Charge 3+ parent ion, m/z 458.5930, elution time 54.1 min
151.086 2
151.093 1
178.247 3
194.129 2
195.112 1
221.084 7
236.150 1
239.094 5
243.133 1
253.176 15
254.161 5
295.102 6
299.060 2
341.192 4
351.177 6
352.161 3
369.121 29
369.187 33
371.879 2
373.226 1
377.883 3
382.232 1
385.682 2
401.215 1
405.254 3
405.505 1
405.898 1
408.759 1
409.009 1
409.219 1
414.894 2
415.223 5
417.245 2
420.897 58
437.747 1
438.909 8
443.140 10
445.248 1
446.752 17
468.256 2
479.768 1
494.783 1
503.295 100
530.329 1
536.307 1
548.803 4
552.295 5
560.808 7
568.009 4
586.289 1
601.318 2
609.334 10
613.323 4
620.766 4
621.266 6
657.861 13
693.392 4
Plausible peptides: {"RPDVGRYLREL": "confident"}
Monoisotopic mass: 1372.7575 Da | Precursor error: -0.3 ppm | Protein: Conserved oligomeric Golgi complex subunit 8 (COG8, Q96MW5) | Position in protein: 43-53 | Measured neutral mass: 1372.757 Da | Stretches of unproven order: G5-R6, R9-L11
Annotation: b2-H2O = 236.150, y2-H2O = 243.133, b2 = 254.161, b6(2+) = 341.192, b3-H2O = 351.177, b3-NH3 = 352.161, b3 = 369.187, y3 = 417.245, y7-NH3(2+) = 445.248, b4 = 468.256, y8-NH3(2+) = 494.783, y8(2+) = 503.295, y4 = 530.329, b9-NH3(2+) = 548.803, y9-NH3(2+) = 552.295, y9(2+) = 560.808, y10(2+) = 609.334, b10-NH3(2+) = 613.323, y5 = 693.392

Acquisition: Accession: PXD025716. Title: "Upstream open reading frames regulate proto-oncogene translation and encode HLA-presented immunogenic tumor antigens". The biological material was derived from Homo sapiens. HLA class I immunoaffinity purification with pan-HLA antibody W6/32 from CD34-enriched progenitor cells; peptides separated on 25 cm PepMap nano-LC column, 90 min gradient, Orbitrap Fusion Lumos, data-dependent top-speed CID, m/z 400–650. Which protease was used? None; the peptides were measured undigested. Dissociation method: CID.